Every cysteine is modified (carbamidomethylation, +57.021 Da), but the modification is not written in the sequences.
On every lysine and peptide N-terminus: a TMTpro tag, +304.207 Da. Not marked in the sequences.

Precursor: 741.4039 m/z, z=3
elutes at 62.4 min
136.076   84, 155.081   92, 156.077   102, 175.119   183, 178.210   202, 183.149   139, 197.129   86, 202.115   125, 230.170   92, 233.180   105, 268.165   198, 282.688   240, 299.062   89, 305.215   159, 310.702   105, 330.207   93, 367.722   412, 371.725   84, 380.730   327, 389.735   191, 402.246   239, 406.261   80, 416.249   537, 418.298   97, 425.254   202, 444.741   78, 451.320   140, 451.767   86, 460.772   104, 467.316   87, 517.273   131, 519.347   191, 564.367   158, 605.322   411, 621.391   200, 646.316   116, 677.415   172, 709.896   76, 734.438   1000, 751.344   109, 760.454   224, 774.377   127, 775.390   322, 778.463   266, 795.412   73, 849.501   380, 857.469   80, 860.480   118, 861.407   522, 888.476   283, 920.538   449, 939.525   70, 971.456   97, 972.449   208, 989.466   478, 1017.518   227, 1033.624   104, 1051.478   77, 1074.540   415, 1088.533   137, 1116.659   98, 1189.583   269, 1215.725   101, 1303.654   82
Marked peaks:
268.165,int. GPI
282.688,y2++
305.215,tag ion
367.722,y4++
451.320,y1
564.367,y2
605.322,b3
621.391,y3
734.438,y4
775.390,b5
860.480,a6
888.476,b6
1017.518,b7
1074.540,b8
Sequence: QGDP[Oxidation]GIEGPIGFP[Oxidation]GP[Oxidation]K
How sure: 0.75
Competing matches: n/a
Observed mass: 2221.190 Da

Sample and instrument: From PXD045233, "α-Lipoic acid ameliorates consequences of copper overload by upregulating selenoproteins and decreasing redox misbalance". Organism(s): Mus musculus. Cells lysed in RIPA buffer; proteins reduced, alkylated, TCA/acetone precipitated and digested; TMTpro labelling without fractionation; Orbitrap Fusion Lumos / Exploris 480 LC-MS/MS. Experimental condition: strain: 3T3-L1; material: preadipocytes; method: TMTpro labelling, no fractionation. Enzyme: trypsin. The method of fragmentation was HCD.